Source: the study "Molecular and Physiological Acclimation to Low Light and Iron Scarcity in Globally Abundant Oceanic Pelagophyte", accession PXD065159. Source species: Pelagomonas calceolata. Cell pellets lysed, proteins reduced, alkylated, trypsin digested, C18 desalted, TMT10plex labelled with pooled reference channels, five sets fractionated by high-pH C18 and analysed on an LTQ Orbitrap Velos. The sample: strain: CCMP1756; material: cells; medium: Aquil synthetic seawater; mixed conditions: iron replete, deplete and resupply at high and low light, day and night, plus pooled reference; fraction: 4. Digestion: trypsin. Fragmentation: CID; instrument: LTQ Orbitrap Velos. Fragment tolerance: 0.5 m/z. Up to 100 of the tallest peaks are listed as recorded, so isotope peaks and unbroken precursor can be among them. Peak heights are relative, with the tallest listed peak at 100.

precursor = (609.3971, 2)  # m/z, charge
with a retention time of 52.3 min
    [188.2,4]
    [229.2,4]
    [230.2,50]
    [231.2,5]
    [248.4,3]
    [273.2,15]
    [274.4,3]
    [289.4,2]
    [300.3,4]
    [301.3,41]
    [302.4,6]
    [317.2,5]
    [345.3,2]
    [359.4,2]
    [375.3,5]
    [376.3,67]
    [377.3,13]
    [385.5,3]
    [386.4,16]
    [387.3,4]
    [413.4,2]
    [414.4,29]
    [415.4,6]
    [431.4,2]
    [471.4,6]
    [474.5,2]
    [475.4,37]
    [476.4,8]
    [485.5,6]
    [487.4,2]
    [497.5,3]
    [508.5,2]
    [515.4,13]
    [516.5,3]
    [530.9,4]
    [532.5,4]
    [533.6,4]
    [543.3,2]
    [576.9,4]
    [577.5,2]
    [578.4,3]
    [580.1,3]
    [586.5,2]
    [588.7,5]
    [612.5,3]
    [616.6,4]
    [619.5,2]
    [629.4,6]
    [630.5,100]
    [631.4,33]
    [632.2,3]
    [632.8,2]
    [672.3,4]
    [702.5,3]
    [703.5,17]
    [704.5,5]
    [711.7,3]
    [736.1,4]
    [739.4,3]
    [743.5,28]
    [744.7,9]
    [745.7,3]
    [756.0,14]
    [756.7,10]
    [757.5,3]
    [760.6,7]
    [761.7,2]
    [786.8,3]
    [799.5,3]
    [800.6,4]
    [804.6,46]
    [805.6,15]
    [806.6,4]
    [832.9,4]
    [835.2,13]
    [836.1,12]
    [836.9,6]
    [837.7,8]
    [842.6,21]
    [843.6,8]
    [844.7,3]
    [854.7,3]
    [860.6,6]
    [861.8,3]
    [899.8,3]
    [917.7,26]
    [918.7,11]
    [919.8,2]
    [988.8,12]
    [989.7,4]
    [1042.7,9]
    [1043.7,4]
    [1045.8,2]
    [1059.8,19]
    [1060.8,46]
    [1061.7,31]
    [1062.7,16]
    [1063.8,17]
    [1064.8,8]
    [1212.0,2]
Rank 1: (tmt)-AITDIVK(tmt)
Confidence: 99%
PTMs: a TMT 6/10/11-plex tag on the N-terminus and a TMT 6/10/11-plex tag on K7
Calculated mass: 1216.7797 Da
Backbone bonds with an ion: 6 of 6
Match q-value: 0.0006
Organism: Pelagomonas calceolata
Order not fixed by the main ion series: none
Peak identities: 273.2: a1 | 301.3: b1 | 359.4: y1-NH3 | 376.3: y1 | 377.3: y1 13C | 386.4: a2 | 414.4: b2 | 415.4: b2 13C | 475.4: y2 | 476.4: y2 13C | 487.4: a3 | 515.4: b3 | 516.5: b3 13C | 612.5: b4-H2O | 630.5: b4 | 631.4: b4 13C | 703.5: y4 | 704.5: y4 13C | 743.5: b5 | 744.7: b5 13C | 804.6: y5 | 805.6: y5 13C | 842.6: b6 | 843.6: b6 13C | 917.7: y6 | 918.7: y6 13C